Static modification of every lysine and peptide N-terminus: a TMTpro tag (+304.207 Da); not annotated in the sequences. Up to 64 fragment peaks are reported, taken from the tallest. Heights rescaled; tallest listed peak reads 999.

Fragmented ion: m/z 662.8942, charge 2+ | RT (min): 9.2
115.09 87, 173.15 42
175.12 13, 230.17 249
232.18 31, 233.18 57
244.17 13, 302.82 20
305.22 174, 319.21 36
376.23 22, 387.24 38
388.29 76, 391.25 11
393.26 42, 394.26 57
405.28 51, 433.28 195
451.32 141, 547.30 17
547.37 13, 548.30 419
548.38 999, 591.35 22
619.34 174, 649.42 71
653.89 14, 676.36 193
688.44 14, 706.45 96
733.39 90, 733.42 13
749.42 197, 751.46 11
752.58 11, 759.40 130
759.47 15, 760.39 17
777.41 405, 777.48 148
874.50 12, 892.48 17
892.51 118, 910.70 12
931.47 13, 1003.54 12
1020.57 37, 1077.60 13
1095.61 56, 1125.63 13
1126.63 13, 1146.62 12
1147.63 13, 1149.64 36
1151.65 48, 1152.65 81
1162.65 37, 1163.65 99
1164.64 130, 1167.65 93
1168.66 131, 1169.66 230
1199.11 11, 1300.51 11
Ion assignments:
y1: 451.32
y2: 548.38
y3: 649.42
y4: 706.45
y5: 777.48
y6: 892.51
b1: 433.28
b2: 548.30
b3: 619.34
b4: 676.36
b5: 777.41
y4-H2O: 688.44
y5-H2O: 759.47
y6-H2O: 874.50
b5-H2O: 759.40
b5-NH3: 760.39
a1: 405.28
a3: 591.35
a5: 749.42
prec-H2O(2+): 653.89
whole tag: 305.22
Best candidate: QDAGTPK, 99%
Mods: only the fixed ones
Precursor mass error: +7.2 ppm
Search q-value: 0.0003
Protein: 1-phosphatidylinositol 4,5-bisphosphate phosphodiesterase gamma-1 (Plcg1, Q62077)
Position in protein: 614-620
Observed mass: 1323.774 Da

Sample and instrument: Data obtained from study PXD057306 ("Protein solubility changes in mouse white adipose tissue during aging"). Sample from Mus musculus. Sample details: run type: fraction series; material: white adipose tissue; fraction: basic pH reverse phase fraction 19. Cleaved with trypsin. Setup: Q Exactive HF, HCD.